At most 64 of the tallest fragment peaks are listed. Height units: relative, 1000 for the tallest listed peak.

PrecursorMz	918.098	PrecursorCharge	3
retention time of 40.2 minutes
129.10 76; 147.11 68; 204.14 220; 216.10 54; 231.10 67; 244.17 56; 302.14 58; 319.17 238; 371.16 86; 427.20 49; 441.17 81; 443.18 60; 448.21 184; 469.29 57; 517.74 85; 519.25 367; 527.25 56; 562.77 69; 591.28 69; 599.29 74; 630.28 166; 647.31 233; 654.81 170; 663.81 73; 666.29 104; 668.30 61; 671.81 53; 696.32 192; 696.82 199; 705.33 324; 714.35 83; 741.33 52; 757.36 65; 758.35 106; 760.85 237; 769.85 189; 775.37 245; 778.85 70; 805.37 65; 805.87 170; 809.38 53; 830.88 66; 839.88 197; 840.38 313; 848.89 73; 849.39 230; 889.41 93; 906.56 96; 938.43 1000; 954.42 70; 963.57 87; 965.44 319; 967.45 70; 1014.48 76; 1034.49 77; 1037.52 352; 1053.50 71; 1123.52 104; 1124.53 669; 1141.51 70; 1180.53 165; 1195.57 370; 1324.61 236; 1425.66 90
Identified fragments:
y1	147.11
y2	204.14
y3	319.17
y4	448.21
y5	519.25
y6	647.31
y7	775.37
y8	938.43
y9	1037.52
y10	1124.53
y10 2+	562.77
y11	1195.57
y12	1324.61
y13	1425.66
y15 2+	805.87
y19 2+	1034.49
b19 2+	1053.50
y1-H2O	129.10
y3-NH3	302.14
y6-NH3	630.28
y7-H2O	757.36
y7-NH3	758.35
b4-NH3	443.18
b6-NH3	668.30
b7-H2O 2+	427.20
b8-NH3	967.45
b9-H2O 2+	527.25
b16-H2O 2+	849.39
int. SAG	216.10
int. TE	231.10
Rank 1: QHGHPQWLSAGQTEASVYQQAEDGK, almost certain, 99%
Modifications: none | Molecular formula: C118H174N36O41 | Theoretical neutral mass: 2751.2637 Da | Bond coverage: 15 of 24 | Organism: Homo sapiens | Observed mass: 2751.272 Da

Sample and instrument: Material from Homo sapiens was analysed. Digested with trypsin. The fragmentation method was HCD.